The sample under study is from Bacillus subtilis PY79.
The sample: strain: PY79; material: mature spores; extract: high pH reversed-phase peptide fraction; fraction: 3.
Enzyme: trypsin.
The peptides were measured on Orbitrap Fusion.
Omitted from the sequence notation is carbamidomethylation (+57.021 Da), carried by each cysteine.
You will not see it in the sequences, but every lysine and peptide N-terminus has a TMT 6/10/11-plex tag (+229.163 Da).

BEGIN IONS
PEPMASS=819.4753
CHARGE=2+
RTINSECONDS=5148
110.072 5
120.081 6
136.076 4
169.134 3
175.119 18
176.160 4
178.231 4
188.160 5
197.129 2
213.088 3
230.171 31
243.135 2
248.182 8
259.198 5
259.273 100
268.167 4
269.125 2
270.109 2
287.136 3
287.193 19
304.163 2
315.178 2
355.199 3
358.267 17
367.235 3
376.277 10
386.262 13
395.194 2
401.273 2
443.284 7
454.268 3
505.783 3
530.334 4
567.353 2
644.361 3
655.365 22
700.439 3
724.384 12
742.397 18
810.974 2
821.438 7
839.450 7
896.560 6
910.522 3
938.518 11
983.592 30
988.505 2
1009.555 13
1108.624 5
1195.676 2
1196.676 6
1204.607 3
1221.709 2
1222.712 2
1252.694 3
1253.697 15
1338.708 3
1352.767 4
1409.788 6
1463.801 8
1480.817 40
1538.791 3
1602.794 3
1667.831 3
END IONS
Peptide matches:
1) GVGPDSPVAVLIER	near certain, 99%
Mods: only the fixed ones; Formula: C70[13C]4H125N18[15N]O22; Share of listed intensity explained: 52%; Backbone bonds with an ion: 12 of 13; Organism: Bacillus subtilis; Observed mass: 1636.936 Da; Residues whose order the peaks leave open: P4-D5
Peak labels: 175.119 y(1) | 304.163 y(2) | 530.334 y(4) | 700.439 y(6) | 896.560 y(8) | 983.592 y(9) | 1195.676 y(11) | 1252.694 y(12) | 287.193 b(1) | 386.262 b(2) | 443.284 b(3) | 655.365 b(5) | 742.397 b(6) | 839.450 b(7) | 938.518 b(8) | 1009.555 b(9) | 1108.624 b(10) | 1221.709 b(11) | 287.136 y(2)-NH3 | 724.384 b(6)-H2O | 821.438 b(7)-H2O | 259.198 a(1) | 358.267 a(2) | 910.522 a(8) | 169.134 int. PV-CO | 197.129 int. PV | 213.088 int. PD | 243.135 int. IE | 268.167 int. PVA | 270.109 int. GPD | 355.199 int. SPVA | 367.235 int. PVAV | 230.171 tag ion | 1222.712 b(11) M+1